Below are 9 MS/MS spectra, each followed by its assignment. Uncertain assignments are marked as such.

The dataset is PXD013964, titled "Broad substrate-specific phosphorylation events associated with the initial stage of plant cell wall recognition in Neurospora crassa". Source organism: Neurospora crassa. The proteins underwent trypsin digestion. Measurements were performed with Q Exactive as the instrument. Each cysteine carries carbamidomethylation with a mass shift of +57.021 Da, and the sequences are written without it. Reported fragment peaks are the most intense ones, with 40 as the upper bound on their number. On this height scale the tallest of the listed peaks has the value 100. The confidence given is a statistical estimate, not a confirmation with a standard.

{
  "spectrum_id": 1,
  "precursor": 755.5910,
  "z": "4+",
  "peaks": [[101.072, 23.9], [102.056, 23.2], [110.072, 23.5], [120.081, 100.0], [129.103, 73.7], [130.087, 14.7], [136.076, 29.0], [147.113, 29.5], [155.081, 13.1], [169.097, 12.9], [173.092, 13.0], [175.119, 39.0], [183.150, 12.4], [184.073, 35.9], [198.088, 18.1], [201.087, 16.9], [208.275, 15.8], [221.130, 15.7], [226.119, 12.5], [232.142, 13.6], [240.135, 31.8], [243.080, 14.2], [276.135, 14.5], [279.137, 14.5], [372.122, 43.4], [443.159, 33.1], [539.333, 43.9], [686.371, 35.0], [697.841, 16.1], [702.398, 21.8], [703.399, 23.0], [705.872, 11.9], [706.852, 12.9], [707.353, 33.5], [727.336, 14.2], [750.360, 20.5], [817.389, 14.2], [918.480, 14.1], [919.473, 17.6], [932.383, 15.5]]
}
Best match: GSATFQQPSYYRT[Phospho]PPLNVDTSCHGQK
Est. probability: 20%
Close rivals: GS[Phospho]ATFQQPSYYRTPPLNVDTSCHGQK (10%); GSATFQQPS[Phospho]YYRTPPLNVDTSCHGQK (10%); GSATFQQPSY[Phospho]YRTPPLNVDTSCHGQK (10%)
Matched peaks (top candidate): 101.072 = immonium Q; 110.072 = immonium H; 120.081 = immonium F; 129.103 = y1-H2O+; 130.087 = y1-NH3+; 136.076 = immonium Y; 147.113 = y1+; 198.088 = b3-H2O+; 817.389 = b8+; 932.383 = y8+

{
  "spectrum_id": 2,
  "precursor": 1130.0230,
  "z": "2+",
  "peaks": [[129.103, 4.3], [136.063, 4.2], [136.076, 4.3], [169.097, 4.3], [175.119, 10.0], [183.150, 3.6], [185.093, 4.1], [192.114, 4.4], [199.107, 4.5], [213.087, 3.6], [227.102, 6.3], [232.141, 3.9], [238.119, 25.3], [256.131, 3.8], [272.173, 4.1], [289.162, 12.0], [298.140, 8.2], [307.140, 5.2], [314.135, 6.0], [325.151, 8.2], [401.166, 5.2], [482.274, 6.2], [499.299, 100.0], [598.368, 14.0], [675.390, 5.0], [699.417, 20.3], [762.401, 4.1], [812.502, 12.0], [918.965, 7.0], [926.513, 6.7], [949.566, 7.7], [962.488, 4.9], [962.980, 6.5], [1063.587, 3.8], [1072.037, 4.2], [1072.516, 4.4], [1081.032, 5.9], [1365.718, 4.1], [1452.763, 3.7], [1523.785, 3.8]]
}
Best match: SPAS[Phospho]PTDASSNTNHLTVPIGGR
Est. probability: 90%
Close rivals: S[Phospho]PASPTDASSNTNHLTVPIGGR (5%)
Matched intensity: 75%; Backbone bonds with an ion: 14 of 21
Matched peaks (top candidate): 169.097 = internal PA; 175.119 = y1+; 185.093 = b2+; 199.107 = internal PT; 232.141 = y2+; 238.119 = b3-H2O+; 256.131 = b3+; 289.162 = y3+; 314.135 = internal PTD; 325.151 = b4-H3PO4+; 482.274 = y5-NH3+; 499.299 = y5+; 598.368 = y6+; 699.417 = y7+; 762.401 = y15++; 812.502 = y8+; 918.965 = y18++; 949.566 = y9+; 1081.032 = precursor-H3PO4++; 1365.718 = y13+; 1452.763 = y14+; 1523.785 = y15+

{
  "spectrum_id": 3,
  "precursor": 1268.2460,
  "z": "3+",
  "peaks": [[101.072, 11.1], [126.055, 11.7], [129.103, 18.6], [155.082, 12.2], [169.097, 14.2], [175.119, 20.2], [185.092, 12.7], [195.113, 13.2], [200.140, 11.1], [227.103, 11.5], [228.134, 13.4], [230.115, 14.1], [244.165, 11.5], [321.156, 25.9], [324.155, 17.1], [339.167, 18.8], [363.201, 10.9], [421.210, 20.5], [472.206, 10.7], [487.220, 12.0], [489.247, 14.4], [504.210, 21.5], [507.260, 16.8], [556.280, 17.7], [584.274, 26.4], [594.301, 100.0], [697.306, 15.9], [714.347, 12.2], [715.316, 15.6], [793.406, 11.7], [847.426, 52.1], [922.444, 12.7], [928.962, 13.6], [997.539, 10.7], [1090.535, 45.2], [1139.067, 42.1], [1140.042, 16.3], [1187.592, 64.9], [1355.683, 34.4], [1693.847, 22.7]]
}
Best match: NS[Phospho]PTTMTPLPYNEPPPEYPGPSPAPPAEETSLSTR
Est. probability: 45%
Close rivals: NSPTTMT[Phospho]PLPYNEPPPEYPGPSPAPPAEETSLSTR (25%); NSPTT[Phospho]MTPLPYNEPPPEYPGPSPAPPAEETSLSTR (10%); NSPT[Phospho]TMTPLPYNEPPPEYPGPSPAPPAEETSLSTR (10%)
Matched peaks (top candidate): 155.082 = internal PG; 169.097 = internal PA; 175.119 = y1+; 185.092 = internal PS; 195.113 = internal PP; 227.103 = internal EP; 324.155 = internal EPP; 339.167 = internal PGPS; 363.201 = y3+; 421.210 = internal EPPP; 487.220 = internal PPEY; 504.210 = internal PYNE; 507.260 = internal PGPSPA; 584.274 = internal PPPEY; 594.301 = y11++; 714.347 = internal PLPYNE; 715.316 = b7-H3PO4+; 793.406 = y7+; 847.426 = y17++; 922.444 = y8+; 928.962 = y18++; 1090.535 = y10+; 1139.067 = y22++; 1187.592 = y11+; 1355.683 = y13+; 1693.847 = y17+

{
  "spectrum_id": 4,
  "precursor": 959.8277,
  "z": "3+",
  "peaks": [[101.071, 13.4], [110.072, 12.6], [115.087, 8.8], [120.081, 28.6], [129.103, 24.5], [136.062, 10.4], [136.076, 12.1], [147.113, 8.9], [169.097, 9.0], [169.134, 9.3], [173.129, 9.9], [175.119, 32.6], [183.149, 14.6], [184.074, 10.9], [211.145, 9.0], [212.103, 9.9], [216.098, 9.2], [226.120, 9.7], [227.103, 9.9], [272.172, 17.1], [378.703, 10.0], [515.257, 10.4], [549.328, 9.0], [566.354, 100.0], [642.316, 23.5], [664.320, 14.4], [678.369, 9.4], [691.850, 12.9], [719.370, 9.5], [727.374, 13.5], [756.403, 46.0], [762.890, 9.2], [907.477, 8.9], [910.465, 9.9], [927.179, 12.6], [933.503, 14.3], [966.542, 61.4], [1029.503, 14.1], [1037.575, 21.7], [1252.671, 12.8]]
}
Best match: GLRRT[Phospho]PPPEAGAVAATSQAPIPQGTTPR
Est. probability: 90%
Matched intensity: 68%; Backbone bonds with an ion: 11 of 27
Matched peaks: 101.071 = immonium Q; 169.097 = internal AP; 175.119 = y1+; 183.149 = internal PI-CO; 211.145 = internal PI; 216.098 = internal SQ; 226.120 = internal PQ; 227.103 = internal PE; 272.172 = y2+; 378.703 = y7++; 566.354 = b5-H3PO4+; 642.316 = b12++; 664.320 = b5+; 691.850 = b13++; 727.374 = b14++; 756.403 = y7+; 762.890 = b15++; 907.477 = b19-H3PO4++; 927.179 = precursor-H3PO4+++; 966.542 = y9+; 1037.575 = y10+; 1252.671 = y12+

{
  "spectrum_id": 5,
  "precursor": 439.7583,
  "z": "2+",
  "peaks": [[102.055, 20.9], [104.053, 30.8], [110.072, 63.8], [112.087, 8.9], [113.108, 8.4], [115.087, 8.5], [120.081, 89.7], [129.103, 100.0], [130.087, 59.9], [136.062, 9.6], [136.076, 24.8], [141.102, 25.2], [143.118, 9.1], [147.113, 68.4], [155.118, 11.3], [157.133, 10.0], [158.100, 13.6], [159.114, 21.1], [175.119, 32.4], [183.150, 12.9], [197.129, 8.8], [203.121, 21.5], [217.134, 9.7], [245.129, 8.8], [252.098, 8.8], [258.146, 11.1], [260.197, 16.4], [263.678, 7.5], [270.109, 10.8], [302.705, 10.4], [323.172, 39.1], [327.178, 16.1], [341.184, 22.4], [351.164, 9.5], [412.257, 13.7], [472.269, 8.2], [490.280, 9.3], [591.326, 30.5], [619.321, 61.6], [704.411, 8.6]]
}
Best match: RGYLEIK
Est. probability: 95%
Matched intensity: 43%; Backbone bonds with an ion: 3 of 6
Matched peaks: 102.055 = immonium E; 112.087 = immonium R-NH3; 129.103 = y1-H2O+; 130.087 = y1-NH3+; 136.076 = immonium Y; 147.113 = y1+; 260.197 = y2+; 472.269 = b4-H2O+; 490.280 = b4+; 591.326 = a5+; 619.321 = b5+; 704.411 = y6-H2O+

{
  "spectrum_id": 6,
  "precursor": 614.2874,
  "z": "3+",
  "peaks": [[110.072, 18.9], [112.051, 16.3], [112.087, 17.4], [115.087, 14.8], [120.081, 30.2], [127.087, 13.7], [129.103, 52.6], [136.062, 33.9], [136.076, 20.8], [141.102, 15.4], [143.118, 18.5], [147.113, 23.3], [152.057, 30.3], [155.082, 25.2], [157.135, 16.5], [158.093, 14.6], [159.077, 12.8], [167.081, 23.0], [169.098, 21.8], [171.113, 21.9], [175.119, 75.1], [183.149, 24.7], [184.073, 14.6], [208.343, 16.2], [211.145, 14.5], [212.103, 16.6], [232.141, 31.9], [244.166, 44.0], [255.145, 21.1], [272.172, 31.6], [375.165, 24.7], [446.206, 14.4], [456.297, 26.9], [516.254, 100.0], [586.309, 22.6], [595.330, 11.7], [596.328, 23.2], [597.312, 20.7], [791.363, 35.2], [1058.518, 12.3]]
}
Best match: [Gln->pyro-Glu]-QPS[Phospho]PAPAADADTSIAIPR
Est. probability: 40%
Close rivals: [Gln->pyro-Glu]-QPSPAPAADADTS[Phospho]IAIPR (25%); [Gln->pyro-Glu]-QPSPAPAADADT[Phospho]SIAIPR (20%)
Matched peaks (top candidate): 112.087 = immonium R-NH3; 158.093 = y1-NH3+; 175.119 = y1+; 255.145 = y2-NH3+; 272.172 = y2+; 375.165 = b4-H3PO4+; 446.206 = b5-H3PO4+; 456.297 = y4+

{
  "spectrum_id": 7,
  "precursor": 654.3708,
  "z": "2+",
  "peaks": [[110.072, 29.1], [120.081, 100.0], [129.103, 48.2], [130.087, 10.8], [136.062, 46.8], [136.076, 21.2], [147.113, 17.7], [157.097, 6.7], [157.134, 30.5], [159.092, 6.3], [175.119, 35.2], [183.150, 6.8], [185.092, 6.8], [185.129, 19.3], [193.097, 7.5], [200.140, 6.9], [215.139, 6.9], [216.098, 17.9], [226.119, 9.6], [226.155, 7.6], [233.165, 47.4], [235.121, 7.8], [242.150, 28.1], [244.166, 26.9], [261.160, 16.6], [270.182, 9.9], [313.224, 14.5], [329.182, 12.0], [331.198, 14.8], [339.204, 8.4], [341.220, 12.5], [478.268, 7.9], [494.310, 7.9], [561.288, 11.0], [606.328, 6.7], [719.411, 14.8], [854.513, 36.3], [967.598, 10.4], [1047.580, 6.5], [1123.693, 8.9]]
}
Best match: FLTNILQFSPK
Est. probability: 99%
Matched intensity: 47%; Backbone bonds with an ion: 7 of 10
Matched peaks: 120.081 = immonium F; 129.103 = y1-H2O+; 130.087 = y1-NH3+; 147.113 = y1+; 226.155 = y2-H2O+; 233.165 = a2+; 244.166 = y2+; 261.160 = b2+; 329.182 = internal LTN; 331.198 = y3+; 341.220 = internal NIL; 478.268 = y4+; 606.328 = y5+; 719.411 = y6+; 1047.580 = y9+

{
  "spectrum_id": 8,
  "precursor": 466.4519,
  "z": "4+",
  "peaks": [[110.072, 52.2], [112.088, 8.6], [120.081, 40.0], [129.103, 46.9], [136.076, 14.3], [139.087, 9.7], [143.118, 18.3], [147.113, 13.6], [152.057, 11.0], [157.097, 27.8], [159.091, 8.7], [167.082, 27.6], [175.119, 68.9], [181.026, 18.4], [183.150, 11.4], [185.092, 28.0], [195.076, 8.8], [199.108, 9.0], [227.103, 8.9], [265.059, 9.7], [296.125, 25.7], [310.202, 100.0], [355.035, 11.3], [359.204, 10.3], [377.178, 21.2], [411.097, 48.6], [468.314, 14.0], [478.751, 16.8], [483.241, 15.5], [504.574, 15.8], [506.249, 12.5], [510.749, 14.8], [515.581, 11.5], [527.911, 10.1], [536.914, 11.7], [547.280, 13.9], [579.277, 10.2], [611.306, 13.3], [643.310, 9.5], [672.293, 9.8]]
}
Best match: S[Phospho]PSPEQHKRPM[Oxidation]DSDR
Est. probability: 60%
Close rivals: SPS[Phospho]PEQHKRPM[Oxidation]DSDR (40%)
Matched peaks (top candidate): 110.072 = immonium H; 112.088 = immonium R-NH3; 167.082 = b2-H3PO4+; 175.119 = y1+; 265.059 = b2+; 377.178 = y3+; 478.751 = y8-CH4SO++; 504.574 = y12+++; 510.749 = y8++; 547.280 = y9-CH4SO++; 579.277 = y9++; 611.306 = y10-CH4SO++; 643.310 = y10++; 672.293 = y6-CH4SO+

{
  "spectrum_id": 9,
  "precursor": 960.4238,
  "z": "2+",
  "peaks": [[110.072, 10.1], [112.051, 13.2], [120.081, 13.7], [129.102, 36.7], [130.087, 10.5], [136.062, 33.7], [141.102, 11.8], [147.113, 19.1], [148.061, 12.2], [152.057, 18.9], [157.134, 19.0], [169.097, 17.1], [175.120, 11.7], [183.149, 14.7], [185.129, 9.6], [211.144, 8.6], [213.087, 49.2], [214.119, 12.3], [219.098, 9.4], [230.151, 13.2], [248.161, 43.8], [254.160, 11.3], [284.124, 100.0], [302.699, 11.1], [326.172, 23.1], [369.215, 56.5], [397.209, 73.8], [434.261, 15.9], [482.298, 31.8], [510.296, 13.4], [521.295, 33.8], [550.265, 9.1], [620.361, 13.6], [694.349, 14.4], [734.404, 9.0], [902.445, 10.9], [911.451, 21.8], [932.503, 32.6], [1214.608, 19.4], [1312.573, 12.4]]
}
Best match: IPDAIS[Phospho]GSS[Phospho]PTNVSSVTK
Est. probability: 65%
Close rivals: IPDAISGS[Phospho]S[Phospho]PTNVSSVTK (20%); IPDAIS[Phospho]GS[Phospho]SPTNVSSVTK (10%)
Matched peaks (top candidate): 129.102 = y1-H2O+; 130.087 = y1-NH3+; 147.113 = y1+; 157.134 = internal AI-CO; 183.149 = a2+; 185.129 = internal AI; 211.144 = b2+; 213.087 = internal PD; 214.119 = internal NV; 230.151 = y2-H2O+; 248.161 = y2+; 284.124 = internal PDA; 326.172 = b3+; 369.215 = a4+; 397.209 = b4+; 434.261 = y4+; 482.298 = a5+; 510.296 = b5+; 521.295 = y5+; 620.361 = y6+; 734.404 = y7+; 932.503 = y9+; 1312.573 = y13-H3PO4+